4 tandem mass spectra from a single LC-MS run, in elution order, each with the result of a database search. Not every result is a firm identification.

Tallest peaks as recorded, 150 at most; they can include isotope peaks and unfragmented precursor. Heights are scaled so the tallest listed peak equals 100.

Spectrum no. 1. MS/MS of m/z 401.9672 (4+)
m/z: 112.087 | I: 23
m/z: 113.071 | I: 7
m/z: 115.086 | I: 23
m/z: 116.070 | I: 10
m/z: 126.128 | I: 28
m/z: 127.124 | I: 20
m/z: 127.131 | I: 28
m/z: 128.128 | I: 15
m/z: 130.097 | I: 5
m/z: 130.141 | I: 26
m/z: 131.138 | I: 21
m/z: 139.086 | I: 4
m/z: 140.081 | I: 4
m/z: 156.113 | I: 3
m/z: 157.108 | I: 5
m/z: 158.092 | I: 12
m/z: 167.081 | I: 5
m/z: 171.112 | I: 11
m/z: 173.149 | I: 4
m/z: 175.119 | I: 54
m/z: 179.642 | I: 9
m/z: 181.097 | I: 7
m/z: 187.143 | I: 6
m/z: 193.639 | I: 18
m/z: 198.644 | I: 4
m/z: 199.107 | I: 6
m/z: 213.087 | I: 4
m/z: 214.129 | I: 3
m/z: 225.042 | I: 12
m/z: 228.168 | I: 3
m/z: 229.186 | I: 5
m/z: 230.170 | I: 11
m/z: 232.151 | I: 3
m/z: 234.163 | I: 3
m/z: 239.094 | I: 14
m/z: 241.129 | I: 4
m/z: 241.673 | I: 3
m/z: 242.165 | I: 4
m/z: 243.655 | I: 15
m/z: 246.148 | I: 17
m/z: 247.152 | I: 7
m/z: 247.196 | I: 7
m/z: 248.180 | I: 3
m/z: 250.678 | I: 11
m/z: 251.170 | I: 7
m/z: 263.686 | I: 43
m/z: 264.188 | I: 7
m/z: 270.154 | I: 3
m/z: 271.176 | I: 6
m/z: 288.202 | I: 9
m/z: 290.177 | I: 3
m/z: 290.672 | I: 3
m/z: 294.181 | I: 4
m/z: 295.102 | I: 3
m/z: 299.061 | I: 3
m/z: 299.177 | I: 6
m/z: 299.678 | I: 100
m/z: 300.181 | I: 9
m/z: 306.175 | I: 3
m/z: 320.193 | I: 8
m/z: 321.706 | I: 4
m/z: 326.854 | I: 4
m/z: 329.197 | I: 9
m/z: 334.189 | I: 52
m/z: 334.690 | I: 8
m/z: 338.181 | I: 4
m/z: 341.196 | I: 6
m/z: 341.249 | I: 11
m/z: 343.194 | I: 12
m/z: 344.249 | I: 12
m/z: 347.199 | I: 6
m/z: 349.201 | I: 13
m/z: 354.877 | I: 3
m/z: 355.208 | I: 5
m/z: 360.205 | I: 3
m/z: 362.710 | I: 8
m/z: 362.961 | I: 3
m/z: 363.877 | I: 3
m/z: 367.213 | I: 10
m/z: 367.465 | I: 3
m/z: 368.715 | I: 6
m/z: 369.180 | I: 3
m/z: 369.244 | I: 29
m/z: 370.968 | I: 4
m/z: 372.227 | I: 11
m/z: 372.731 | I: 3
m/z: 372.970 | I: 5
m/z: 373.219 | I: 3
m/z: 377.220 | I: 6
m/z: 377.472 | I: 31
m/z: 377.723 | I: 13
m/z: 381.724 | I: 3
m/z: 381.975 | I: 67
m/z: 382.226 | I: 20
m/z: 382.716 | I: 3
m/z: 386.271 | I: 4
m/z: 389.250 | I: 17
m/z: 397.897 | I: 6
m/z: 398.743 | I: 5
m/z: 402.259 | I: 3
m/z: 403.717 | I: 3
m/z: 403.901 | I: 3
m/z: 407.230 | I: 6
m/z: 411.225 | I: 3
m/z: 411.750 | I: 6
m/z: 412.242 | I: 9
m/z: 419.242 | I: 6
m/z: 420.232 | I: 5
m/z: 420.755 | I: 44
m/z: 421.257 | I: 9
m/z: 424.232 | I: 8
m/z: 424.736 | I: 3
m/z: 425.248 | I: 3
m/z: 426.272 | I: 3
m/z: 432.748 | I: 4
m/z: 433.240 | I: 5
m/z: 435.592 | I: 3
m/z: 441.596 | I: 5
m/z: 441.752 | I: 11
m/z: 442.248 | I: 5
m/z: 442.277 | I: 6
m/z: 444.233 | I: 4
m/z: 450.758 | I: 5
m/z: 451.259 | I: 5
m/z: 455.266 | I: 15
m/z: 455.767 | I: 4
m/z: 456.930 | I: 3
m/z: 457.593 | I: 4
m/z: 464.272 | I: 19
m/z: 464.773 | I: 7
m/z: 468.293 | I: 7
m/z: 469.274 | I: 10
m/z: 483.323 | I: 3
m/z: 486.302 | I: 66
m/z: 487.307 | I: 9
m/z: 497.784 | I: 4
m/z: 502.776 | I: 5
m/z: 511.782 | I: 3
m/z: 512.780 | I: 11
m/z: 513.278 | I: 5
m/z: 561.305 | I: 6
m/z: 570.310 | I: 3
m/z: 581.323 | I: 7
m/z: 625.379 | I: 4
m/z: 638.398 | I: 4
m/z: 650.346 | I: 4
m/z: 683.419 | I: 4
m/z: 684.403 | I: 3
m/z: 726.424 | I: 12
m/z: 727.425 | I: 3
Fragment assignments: 175.12 y1, 288.20 y2, 389.25 y3, 486.30 y4, 243.66 y4^2, 321.71 y5^2, 372.23 y6^2, 420.76 y7^2, 386.27 b1, 193.64 b1^2, 483.32 b2, 242.17 b2^2, 299.68 b3^2, 157.11 y1-18, 158.09 y1-17, 271.18 y2-17, 468.29 y4-18, 469.27 y4-17, 625.38 y5-17, 726.42 y6-17, 411.75 y7-18^2, 412.24 y7-17^2, 455.27 y8-98^2, 512.78 y9-98^2, 561.31 y10-98^2, 581.32 b3-17, 290.67 b3-18^2, 334.19 b4-98^2, 382.72 b5-98^2, 433.24 b6-98^2, 377.47 p-98^4, 171.11 internal-PT-28, 181.10 internal-PT-18, 199.11 internal-PT, 213.09 internal-PD, 355.21 internal-PTR, 112.09 imm(R-17), 230.17 cleaved tag, 126.13 reporter ion, 127.12 reporter ion, 127.13 reporter ion, 128.13 reporter ion, 130.14 reporter ion, 131.14 reporter ion, 300.18 b3^2 13C, 334.69 b4-98^2 13C, 372.73 y6^2 13C, 377.72 p-98^4 13C, 421.26 y7^2 13C, 455.77 y8-98^2 13C, 487.31 y4 13C, 513.28 y9-98^2 13C, 727.43 y6-17 13C
Likeliest peptide: [+229.1629]-RPDS[+79.9663]PTRPTLR (98%)
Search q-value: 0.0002
Protein: [F-actin]-monooxygenase MICAL3 (MICAL3, Q7RTP6)
Protein's organism: Homo sapiens
Observed mass: 1603.840 Da

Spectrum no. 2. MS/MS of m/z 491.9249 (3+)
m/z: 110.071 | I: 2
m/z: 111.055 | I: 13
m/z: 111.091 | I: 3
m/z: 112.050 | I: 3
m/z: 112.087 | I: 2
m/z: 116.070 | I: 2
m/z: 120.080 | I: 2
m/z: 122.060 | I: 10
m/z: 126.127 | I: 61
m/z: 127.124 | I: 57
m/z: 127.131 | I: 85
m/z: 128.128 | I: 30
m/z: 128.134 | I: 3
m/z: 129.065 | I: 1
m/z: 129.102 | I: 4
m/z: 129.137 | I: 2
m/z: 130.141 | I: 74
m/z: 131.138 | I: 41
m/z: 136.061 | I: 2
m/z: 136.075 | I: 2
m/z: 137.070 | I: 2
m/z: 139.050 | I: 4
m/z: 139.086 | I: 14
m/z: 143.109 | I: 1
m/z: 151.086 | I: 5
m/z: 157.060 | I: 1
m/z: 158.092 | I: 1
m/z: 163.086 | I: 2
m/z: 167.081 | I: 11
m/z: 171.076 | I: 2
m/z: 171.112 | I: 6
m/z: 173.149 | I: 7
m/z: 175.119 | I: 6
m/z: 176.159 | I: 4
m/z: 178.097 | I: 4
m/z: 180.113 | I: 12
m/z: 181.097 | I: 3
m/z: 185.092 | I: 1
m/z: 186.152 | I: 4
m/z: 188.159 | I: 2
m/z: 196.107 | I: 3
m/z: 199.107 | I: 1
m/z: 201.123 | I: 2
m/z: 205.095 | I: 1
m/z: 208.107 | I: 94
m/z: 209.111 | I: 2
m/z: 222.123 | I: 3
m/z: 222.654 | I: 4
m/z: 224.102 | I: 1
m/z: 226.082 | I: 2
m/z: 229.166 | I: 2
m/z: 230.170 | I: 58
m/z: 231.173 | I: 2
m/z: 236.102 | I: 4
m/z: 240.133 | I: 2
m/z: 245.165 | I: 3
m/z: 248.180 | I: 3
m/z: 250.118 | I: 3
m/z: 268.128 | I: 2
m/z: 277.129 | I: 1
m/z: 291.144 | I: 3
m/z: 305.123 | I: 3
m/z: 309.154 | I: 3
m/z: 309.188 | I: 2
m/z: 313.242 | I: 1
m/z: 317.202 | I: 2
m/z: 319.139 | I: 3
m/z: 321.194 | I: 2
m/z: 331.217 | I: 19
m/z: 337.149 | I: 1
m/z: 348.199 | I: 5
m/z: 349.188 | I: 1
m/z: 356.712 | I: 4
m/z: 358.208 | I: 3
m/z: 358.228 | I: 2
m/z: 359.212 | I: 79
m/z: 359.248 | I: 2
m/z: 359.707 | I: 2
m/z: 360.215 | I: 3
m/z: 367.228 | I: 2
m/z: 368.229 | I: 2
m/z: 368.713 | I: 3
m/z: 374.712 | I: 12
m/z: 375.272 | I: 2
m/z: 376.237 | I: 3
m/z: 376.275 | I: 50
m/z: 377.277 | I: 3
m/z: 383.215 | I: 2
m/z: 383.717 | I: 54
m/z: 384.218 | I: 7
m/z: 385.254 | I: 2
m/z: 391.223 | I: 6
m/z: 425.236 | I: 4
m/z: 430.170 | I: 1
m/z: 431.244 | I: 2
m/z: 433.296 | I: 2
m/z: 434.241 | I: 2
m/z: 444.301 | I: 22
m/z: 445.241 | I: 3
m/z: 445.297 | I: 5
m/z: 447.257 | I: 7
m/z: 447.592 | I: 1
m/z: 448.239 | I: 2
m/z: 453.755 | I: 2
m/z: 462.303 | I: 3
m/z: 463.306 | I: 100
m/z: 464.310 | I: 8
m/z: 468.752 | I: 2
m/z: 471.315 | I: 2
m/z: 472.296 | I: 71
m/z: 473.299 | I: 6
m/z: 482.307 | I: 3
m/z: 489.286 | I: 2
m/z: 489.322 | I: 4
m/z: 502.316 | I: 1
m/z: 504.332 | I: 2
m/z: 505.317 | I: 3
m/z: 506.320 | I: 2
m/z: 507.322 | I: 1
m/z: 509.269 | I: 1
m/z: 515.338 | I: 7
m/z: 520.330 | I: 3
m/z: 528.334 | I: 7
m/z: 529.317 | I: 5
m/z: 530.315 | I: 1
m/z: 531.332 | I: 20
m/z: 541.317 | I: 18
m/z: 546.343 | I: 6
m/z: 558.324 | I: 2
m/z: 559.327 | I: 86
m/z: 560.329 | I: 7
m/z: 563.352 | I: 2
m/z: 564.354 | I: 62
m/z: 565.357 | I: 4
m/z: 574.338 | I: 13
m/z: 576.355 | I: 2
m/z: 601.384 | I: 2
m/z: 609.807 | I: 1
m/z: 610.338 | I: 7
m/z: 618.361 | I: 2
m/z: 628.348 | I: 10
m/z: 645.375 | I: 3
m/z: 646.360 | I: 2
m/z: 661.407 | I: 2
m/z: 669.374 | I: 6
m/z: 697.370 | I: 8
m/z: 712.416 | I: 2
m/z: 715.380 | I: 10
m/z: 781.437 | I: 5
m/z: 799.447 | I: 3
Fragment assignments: 376.28 y1, 463.31 y2, 564.35 y3, 661.41 y4, 359.21 b1, 472.30 b2, 559.33 b3, 646.36 b4, 359.25 y1-17, 445.30 y2-18, 546.34 y3-18, 541.32 b3-18, 628.35 b4-18, 715.38 b5-98, 331.22 a1, 444.30 a2, 531.33 a3, 618.36 a4, 171.11 internal-PT-28, 181.10 internal-PT-18, 199.11 internal-PT, 201.12 internal-IS, 230.17 cleaved tag, 126.13 reporter ion, 127.12 reporter ion, 127.13 reporter ion, 128.13 reporter ion, 128.13 reporter ion, 129.14 reporter ion, 130.14 reporter ion, 131.14 reporter ion, 231.17 cleaved tag 13C, 360.22 b1 13C, 377.28 y1 13C, 464.31 y2 13C, 473.30 b2 13C, 560.33 b3 13C, 565.36 y3 13C
Likeliest peptide: [+229.1629]-EISSS[+79.9663]PTSK[+229.1629] (98%)
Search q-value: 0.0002
Protein: Serine/arginine repetitive matrix protein 2 (SRRM2, Q9UQ35)
Protein's organism: Homo sapiens
Observed mass: 1472.753 Da

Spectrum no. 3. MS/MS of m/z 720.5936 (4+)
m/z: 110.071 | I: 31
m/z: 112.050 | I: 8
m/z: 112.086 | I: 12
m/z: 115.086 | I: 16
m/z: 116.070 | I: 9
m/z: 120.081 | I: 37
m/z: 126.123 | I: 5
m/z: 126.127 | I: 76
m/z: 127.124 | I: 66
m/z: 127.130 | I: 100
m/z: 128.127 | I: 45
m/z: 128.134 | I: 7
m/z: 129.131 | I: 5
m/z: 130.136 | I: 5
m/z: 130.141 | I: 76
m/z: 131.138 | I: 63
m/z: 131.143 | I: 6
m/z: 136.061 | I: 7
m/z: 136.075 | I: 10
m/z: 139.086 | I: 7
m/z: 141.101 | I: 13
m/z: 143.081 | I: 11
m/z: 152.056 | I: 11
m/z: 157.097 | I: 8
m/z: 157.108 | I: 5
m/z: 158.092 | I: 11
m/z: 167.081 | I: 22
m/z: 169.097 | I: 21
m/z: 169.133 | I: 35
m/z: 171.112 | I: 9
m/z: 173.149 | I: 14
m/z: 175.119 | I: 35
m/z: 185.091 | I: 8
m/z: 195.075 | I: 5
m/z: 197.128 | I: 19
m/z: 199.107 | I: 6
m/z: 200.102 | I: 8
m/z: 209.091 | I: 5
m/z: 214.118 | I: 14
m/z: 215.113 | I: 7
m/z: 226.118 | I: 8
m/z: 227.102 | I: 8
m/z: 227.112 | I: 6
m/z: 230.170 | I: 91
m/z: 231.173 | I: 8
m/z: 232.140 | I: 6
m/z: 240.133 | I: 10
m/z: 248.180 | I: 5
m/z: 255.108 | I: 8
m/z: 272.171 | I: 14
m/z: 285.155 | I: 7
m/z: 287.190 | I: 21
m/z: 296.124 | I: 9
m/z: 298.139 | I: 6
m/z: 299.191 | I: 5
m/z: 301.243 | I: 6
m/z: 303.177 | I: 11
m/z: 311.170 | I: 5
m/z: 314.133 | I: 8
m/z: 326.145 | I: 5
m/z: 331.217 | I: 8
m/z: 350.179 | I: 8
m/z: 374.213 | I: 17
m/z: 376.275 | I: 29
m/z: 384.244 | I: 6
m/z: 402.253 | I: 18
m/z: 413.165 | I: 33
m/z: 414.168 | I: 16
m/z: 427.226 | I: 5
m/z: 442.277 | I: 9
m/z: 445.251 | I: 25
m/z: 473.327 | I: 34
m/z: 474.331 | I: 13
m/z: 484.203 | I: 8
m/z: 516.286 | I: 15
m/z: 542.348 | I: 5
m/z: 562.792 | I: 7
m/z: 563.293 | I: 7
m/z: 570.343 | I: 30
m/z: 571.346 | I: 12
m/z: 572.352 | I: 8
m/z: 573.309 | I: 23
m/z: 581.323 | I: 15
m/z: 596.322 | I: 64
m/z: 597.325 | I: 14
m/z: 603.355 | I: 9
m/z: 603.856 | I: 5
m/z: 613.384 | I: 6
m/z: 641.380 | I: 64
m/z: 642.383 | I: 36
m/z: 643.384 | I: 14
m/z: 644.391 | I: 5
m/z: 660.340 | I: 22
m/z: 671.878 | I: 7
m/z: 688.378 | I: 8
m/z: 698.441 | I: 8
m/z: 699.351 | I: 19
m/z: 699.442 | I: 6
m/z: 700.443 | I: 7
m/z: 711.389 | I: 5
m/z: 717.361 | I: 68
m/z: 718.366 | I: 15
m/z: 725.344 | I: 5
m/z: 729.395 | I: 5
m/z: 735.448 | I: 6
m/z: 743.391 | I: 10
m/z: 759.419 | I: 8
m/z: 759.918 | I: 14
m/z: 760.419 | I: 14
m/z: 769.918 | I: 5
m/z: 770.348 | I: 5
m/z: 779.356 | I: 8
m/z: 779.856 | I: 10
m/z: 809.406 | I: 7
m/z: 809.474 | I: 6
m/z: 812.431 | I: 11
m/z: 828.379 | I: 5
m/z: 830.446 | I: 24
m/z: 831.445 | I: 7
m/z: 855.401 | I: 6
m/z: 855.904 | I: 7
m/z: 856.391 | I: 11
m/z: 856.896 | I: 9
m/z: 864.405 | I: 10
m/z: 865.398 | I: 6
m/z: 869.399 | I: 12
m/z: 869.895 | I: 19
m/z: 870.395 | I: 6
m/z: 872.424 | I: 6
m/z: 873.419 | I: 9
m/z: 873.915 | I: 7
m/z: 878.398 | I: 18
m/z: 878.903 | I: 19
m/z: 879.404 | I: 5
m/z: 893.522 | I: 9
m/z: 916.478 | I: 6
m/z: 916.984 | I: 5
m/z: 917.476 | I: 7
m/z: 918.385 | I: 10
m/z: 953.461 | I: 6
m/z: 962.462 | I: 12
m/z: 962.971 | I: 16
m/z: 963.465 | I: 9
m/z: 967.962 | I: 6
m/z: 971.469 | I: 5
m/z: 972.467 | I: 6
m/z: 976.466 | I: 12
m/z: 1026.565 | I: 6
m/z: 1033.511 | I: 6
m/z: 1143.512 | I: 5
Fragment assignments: 175.12 y1, 232.14 y2, 303.18 y3, 374.21 y4, 445.25 y5, 516.29 y6, 573.31 y7, 660.34 y8, 717.36 y9, 830.45 y10, 1026.57 y12, 287.19 b1, 384.24 b2, 596.32 b4, 743.39 b5, 157.11 y1-18, 158.09 y1-17, 215.11 y2-17, 699.35 y9-18, 350.18 y9-18^2, 812.43 y10-18, 1143.51 b9-98, 779.36 b12-98^2, 878.40 b14-98^2, 918.39 b14-18^2, 976.47 b16-98^2, 200.10 internal-GAA, 214.12 internal-AAA, 285.16 internal-AAAA, 112.09 imm(R-17), 120.08 imm(F), 230.17 cleaved tag, 126.12 reporter ion, 126.13 reporter ion, 127.12 reporter ion, 127.13 reporter ion, 128.13 reporter ion, 128.13 reporter ion, 129.13 reporter ion, 130.14 reporter ion, 130.14 reporter ion, 131.14 reporter ion, 131.14 reporter ion, 231.17 cleaved tag 13C, 597.33 b4 13C, 718.37 y9 13C, 779.86 b12-98^2 13C, 831.45 y10 13C, 878.90 b14-98^2 13C, 879.40 b14-98^2 13C2
Likeliest peptide: [+229.1629]-GPPDFS[+79.9663]SDEEREPTPVLGSGAAAAGR (80%); else [+229.1629]-GPPDFSS[+79.9663]DEEREPTPVLGSGAAAAGR (15%)
Protein: Lamina-associated polypeptide 2, isoform alpha (TMPO, P42166)
Protein's organism: Homo sapiens
Observed mass: 2878.345 Da

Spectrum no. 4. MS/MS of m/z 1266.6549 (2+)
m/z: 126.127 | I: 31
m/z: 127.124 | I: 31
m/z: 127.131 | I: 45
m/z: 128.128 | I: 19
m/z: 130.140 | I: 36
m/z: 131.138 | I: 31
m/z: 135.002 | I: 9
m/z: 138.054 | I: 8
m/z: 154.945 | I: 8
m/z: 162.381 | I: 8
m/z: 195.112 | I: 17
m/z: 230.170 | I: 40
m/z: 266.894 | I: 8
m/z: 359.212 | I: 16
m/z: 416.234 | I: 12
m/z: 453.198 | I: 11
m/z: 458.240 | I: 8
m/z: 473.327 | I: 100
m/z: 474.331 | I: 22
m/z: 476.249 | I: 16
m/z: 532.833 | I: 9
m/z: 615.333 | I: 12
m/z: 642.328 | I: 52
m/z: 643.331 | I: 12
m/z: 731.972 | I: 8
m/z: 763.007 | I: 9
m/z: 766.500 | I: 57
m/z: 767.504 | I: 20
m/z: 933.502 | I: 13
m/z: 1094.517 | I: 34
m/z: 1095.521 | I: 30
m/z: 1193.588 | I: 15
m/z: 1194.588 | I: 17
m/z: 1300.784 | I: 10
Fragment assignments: 473.33 y2, 766.50 y5, 359.21 b1, 416.23 b2, 642.33 b4, 1094.52 b8, 1193.59 b9, 195.11 internal-PP, 453.20 internal-EPPE, 230.17 cleaved tag, 126.13 reporter ion, 127.12 reporter ion, 127.13 reporter ion, 128.13 reporter ion, 130.14 reporter ion, 131.14 reporter ion, 474.33 y2 13C, 643.33 b4 13C, 767.50 y5 13C, 1095.52 b8 13C, 1194.59 b9 13C
Likeliest peptide: [+229.1629]-EGPEPPEEVPPPTT[+79.9663]PPVPK[+229.1629] (80%); else [+229.1629]-EGPEPPEEVPPPT[+79.9663]TPPVPK[+229.1629] (10%)
Protein: Protein PRRC2A (PRRC2A, P48634)
Protein's organism: Homo sapiens
Observed mass: 2531.295 Da

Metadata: Sample from Homo sapiens. Protein cleavage by trypsin. Instrument: Q Exactive.